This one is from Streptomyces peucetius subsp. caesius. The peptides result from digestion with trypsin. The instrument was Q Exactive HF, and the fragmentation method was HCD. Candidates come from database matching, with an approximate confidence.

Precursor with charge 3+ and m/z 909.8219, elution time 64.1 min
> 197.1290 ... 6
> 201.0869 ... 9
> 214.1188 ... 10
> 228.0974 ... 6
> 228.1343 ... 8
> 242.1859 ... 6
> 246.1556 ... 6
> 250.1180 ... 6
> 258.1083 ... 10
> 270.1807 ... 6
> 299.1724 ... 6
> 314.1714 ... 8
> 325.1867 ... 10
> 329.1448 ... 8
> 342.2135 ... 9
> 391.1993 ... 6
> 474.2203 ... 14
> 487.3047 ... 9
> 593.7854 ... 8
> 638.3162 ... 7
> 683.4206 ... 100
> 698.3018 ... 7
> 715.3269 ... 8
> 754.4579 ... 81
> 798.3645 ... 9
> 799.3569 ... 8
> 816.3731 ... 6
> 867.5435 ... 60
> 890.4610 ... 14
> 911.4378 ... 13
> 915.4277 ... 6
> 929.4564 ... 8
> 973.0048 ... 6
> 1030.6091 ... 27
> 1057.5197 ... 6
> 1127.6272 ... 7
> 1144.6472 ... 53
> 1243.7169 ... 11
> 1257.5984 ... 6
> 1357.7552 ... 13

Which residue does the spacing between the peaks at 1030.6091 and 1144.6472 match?
Gap 114.0381: asparagine (N), residue mass 114.0429.

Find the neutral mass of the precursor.
With 1.00728 as the proton mass, (m/z − 1.00728) × 3 = 2726.444 Da.

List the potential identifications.
LAETDNATIQEALNVNYLAPVQIAR (confident)

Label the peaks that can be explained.
y2 246.1556; y4 487.3047; y6 683.4206; y6^2 342.2135; y7 754.4579; y8 867.5435; y9 1030.6091; y10 1144.6472; y11 1243.7169; y12 1357.7552; b3 314.1714; b7 715.3269; b8 816.3731; b9 929.4564; b10 1057.5197; b12 1257.5984; y10-17 1127.6272; b7-17 698.3018; b8-18 798.3645; int. PV 197.1290; int. AE 201.0869; int. NV 214.1188; int. LN 228.1343; int. QE 258.1083; int. ALN 299.1724; int. PVQ 325.1867; int. QEA 329.1448; int. NYL 391.1993

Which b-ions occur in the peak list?
b3, b7, b8, b9, b10 and b12.